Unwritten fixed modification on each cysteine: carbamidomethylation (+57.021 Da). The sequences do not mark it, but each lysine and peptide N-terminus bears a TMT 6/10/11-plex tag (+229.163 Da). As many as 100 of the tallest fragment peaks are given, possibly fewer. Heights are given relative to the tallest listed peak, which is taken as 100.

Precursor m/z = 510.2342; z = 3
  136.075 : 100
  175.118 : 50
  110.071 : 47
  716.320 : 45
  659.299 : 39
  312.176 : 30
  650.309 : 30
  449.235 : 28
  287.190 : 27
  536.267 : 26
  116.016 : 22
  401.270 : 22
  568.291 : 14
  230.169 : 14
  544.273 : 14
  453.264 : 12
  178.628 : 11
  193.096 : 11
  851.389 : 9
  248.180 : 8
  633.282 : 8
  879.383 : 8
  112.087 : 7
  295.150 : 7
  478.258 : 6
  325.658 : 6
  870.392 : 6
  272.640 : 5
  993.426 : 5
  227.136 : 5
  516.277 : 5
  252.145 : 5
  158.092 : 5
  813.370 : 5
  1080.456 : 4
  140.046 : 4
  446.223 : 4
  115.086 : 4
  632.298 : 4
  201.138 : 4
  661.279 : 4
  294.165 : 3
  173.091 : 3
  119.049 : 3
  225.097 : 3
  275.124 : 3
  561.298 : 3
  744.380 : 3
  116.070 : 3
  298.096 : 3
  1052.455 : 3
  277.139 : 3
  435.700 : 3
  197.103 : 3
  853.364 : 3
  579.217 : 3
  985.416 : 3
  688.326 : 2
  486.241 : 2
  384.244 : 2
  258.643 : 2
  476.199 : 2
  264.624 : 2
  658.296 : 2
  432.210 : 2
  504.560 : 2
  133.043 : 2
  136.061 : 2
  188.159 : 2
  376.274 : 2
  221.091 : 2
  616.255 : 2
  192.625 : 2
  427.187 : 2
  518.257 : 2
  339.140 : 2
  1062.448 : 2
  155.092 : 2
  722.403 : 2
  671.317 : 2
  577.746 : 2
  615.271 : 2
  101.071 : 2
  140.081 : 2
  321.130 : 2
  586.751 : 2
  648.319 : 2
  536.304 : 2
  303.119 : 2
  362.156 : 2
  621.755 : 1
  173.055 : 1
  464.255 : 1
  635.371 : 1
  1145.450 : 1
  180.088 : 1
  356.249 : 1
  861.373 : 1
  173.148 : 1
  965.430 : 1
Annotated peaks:
Imm-H	110.071
Imm-R-NH3	112.087
Imm-C(cam)	133.043
Imm-Y	136.075
y1-NH3	158.092
internal DG	173.055
y1	175.118
internal GY-CO	193.096
internal SH-CO	197.103
internal GY	221.091
internal SH	225.097
cleaved tag	230.169
internal HH	275.124
b1	287.190
y2-H2O	294.165
y2-NH3	295.150
y2	312.176
internal NSH-H2O	321.130
y5++	325.658
internal NSH	339.140
a2	356.249
internal SHH	362.156
b2	384.244
y7-NH3++	427.187
y3-NH3	432.210
y7++	435.700
y3	449.235
internal NSHH	476.199
p-NH3+++	504.560
a3	516.277
y4-H2O	518.257
y4	536.267
b3	544.273
y10++	621.755
y5-H2O	632.298
y5-NH3	633.282
y5	650.309
b4	659.299
a5	688.326
b5	716.320
y6	813.370
a6	851.389
y7-NH3	853.364
b6-H2O	861.373
y7	870.392
b6	879.383
a7	965.430
y8	985.416
b7	993.426
a8	1052.455
b8-H2O	1062.448
b8	1080.456
y9	1145.450
Possible sequences:
1) GPCDGYNSHHR (prob. 99%)
Mods: only the fixed ones | Calculated monoisotopic mass: 1527.6840 Da | Mass error: -2.1 ppm | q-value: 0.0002 | From protein: Aerolysin-like C-terminal domain-containing protein (NEMVEDRAFT_v1g239031, A7RL11) | Taxon: Nematostella vectensis | Observed mass: 1527.681 Da | Order not shown by the fragments: none

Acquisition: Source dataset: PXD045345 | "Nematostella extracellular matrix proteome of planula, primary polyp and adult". This sample is of Nematostella vectensis origin. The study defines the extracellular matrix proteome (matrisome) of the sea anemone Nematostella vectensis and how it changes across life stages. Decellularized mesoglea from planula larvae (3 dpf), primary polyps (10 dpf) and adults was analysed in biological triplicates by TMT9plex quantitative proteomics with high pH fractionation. Peptides were produced with trypsin as the protease. Instrument | Q Exactive.